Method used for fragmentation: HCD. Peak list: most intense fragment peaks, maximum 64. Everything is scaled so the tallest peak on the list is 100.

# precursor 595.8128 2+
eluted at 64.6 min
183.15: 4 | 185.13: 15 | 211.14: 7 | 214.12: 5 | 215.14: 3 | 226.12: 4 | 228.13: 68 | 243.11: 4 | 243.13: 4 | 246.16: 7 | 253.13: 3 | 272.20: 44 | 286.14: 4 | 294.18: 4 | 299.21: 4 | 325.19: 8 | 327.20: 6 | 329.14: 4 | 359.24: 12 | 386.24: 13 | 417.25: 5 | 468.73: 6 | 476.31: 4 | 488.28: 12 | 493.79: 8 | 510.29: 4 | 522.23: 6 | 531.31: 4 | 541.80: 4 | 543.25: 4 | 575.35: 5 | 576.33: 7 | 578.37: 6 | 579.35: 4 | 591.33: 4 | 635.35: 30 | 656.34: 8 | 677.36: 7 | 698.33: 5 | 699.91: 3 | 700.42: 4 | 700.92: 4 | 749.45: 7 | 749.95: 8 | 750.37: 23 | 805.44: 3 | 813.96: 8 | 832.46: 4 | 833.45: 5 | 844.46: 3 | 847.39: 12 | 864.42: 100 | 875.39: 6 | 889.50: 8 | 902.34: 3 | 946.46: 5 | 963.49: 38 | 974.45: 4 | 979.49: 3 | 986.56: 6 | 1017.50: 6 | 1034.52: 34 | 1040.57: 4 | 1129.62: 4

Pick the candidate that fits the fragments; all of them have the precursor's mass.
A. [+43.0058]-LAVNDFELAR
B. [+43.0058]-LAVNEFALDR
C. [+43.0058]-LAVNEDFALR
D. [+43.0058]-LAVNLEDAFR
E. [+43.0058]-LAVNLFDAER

Option A. b and y ions that find a matching peak: 10 for A, 6 for B, 7 for C, 6 for D and 6 for E.

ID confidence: 99%
Ion assignments:
864.42 → y7
228.13 → b2
963.49 → y8
1034.52 → y9
635.35 → y5
750.37 → y6
185.13 → internal LA
488.28 → y4
359.24 → y3
847.39 → y7-NH3
246.16 → y2
1017.50 → y9-NH3
327.20 → b3
946.46 → y8-NH3
214.12 → internal VN
243.13 → internal EL
299.21 → a3
329.14 → internal VND
215.14 → internal EL-CO